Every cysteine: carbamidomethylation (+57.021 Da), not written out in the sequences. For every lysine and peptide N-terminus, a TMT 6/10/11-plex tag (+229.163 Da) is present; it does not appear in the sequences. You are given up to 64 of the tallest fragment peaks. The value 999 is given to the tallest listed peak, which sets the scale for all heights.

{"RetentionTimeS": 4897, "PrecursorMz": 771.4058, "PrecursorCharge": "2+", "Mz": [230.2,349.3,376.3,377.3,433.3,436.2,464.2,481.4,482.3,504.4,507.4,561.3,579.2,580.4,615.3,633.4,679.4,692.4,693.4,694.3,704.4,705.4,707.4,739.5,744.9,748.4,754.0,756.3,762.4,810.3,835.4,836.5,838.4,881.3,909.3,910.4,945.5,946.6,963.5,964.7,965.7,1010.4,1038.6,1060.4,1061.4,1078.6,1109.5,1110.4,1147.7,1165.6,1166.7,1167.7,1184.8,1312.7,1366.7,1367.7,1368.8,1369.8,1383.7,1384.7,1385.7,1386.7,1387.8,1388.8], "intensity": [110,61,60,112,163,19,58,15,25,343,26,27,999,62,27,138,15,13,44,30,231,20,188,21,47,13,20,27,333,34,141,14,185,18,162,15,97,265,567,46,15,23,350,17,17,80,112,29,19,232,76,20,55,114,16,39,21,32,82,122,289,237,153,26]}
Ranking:
1. FSDQMAEAGK | 0.99
PTMs: only the fixed ones
Precursor error: +0.6 ppm
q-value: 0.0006
Residues whose order the peaks leave open: none
Explained peaks:
579.2  b3
963.5  y7
1038.6  b7
504.4  y3
762.4  prec-18^2
1165.6  y9
704.4  y5
707.4  b4
838.4  b5
433.3  y2
909.3  b6
835.4  y6
633.4  y4
377.3  b1
1109.5  b8
945.5  y7-18
1078.6  y8
580.4  b3 M+1
349.3  a1
376.3  y1
464.2  b2
964.7  y7 M+1
810.3  a5
1110.4  b8 M+1
615.3  y4-18
561.3  b3-18
482.3  y7^2
705.4  y5 M+1
910.4  b6 M+1
836.5  y6 M+1

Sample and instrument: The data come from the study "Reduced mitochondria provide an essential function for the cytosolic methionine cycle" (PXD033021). Origin (species): Paratrimastix pyriformis. The sample: material: cells; tmt channels: differential centrifugation subcellular fractions (LOPIT). Proteins were cut into peptides with trypsin. Acquired on Orbitrap Fusion with CID. Fragment m/z values are accurate only to about 0.5.